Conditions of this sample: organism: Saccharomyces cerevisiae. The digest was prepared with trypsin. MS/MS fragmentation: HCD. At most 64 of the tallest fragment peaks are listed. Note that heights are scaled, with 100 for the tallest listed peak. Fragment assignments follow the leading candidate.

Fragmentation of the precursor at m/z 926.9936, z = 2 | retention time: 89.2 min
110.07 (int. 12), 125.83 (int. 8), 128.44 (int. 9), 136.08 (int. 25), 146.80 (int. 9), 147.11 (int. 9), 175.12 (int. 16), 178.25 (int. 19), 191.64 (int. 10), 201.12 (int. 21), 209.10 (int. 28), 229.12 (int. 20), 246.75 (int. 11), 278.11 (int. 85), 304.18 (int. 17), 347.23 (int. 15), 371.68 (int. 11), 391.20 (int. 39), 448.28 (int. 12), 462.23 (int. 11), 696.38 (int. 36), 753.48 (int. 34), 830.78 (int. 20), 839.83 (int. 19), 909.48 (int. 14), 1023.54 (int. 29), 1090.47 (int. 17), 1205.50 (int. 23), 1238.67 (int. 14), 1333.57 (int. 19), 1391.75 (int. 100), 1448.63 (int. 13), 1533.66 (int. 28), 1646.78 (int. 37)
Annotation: 147.11 y1 +K, 347.23 y3 +SL, 448.28 y4 +T, 1023.54 y9, 1391.75 y13, 696.38 y13++, 278.11 b2 +YN, 391.20 b3 +L, 462.23 b4 +A, 201.12 int VT, 136.08 imm Y
Suggested sequence: YNLAPGTLYQANVTSLK - probable, 90%
Modifications: none | Molecular formula: C84H133N21O26 | Error: -0.2 ppm | Intensity explained: 48% | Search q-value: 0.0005 | Measured neutral mass: 1851.973 Da | Stretches of unproven order: Y1-N2, P5-L8, Y9-V13, S15-L16